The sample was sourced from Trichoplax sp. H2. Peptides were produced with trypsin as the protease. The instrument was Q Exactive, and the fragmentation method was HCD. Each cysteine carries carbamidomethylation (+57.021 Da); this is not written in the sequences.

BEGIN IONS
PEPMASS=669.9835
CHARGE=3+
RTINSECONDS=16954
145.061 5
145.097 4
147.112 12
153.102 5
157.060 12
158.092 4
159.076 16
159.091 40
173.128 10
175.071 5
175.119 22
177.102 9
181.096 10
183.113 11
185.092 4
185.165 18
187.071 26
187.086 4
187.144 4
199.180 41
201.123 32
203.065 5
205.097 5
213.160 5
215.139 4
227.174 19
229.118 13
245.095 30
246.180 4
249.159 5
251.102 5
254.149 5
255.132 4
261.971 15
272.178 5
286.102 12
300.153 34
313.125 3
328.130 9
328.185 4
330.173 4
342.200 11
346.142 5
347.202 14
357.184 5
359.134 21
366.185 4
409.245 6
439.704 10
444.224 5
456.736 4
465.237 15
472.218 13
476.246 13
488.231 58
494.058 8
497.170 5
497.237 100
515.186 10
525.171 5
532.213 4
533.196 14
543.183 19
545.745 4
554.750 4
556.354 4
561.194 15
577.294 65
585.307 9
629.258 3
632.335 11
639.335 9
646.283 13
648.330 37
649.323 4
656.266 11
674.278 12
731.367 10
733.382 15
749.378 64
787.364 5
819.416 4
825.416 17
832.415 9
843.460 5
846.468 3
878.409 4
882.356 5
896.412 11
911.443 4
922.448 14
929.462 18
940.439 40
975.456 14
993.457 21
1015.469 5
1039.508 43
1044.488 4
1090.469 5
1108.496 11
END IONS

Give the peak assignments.
158.092 = y1-NH3, 159.091 = imm. W, 175.071 = a2, 175.119 = y1, 199.180 = internal II-CO, 201.123 = internal ID-CO, 203.065 = b2, 227.174 = internal II, 229.118 = internal ID, 245.095 = internal PM(ox), 328.130 = internal PM(ox)T-H2O, 330.173 = y3-NH3, 342.200 = internal IID, 346.142 = internal PM(ox)T, 347.202 = y3, 359.134 = internal N(deam)GW, 366.185 = y7-H2O++, 439.704 = y8-H2O++, 465.237 = y9-CH4SO++, 472.218 = internal N(deam)GWI, 476.246 = y4, 488.231 = y9-H2O++, 497.237 = y9++, 533.196 = a5, 543.183 = b5-H2O, 545.745 = y10-H2O++, 554.750 = y10++, 561.194 = b5, 577.294 = y5, 646.283 = a6, 648.330 = y6, 656.266 = b6-H2O, 674.278 = b6, 731.367 = y7-H2O, 749.378 = y7, 787.364 = b7, 832.415 = y8-CH4SO, 878.409 = y8-H2O, 896.412 = y8, 929.462 = y9-CH4SO, 975.456 = y9-H2O, 993.457 = y9, 1015.469 = b9, 1044.488 = y10-CH4SO, 1108.496 = y10

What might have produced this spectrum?
SDN(deam)GWIIIDPM(ox)TATETAR
Assignment confidence: 95%